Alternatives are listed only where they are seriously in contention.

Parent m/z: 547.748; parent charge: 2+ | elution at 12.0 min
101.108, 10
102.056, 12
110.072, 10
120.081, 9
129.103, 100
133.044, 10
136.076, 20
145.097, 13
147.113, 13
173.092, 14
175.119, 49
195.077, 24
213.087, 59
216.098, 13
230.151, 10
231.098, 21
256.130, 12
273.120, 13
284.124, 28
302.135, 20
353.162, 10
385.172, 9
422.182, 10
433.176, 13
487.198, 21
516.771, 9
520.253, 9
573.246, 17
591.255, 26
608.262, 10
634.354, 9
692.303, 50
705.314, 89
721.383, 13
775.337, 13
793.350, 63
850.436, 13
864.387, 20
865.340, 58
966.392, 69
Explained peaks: 175.119 -> y1+ | 422.182 -> y3+ | 608.262 -> y4+ | 705.314 -> y5+ | 353.162 -> y5++ | 865.340 -> y6+ | 433.176 -> y6++ | 966.392 -> y7+ | 230.151 -> b2+ | 101.108 -> a1+ | 133.044 -> immonium C(cam)
Call: KTC[Carbamidomethyl]PWSC[Carbamidomethyl]R
Estimated probability: 99%
Other possibilities: n/a
Calculated monoisotopic mass: 1093.4797 Da; Cleavages seen: 6 of 7; Protein match: Uncharacterized protein LOC116291117 (LOC116291117, A0A6P8HCD2); Neutral mass: 1093.481 Da

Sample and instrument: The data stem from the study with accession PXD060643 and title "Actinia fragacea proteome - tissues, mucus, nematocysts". The material is from Actinia fragacea. Recorded for this sample: extract: SDT buffer protein extract, trypsin digest. The protein sample was treated with trypsin for digestion. The peptide ions were fragmented by HCD; the mass spectrometer was Q Exactive HF.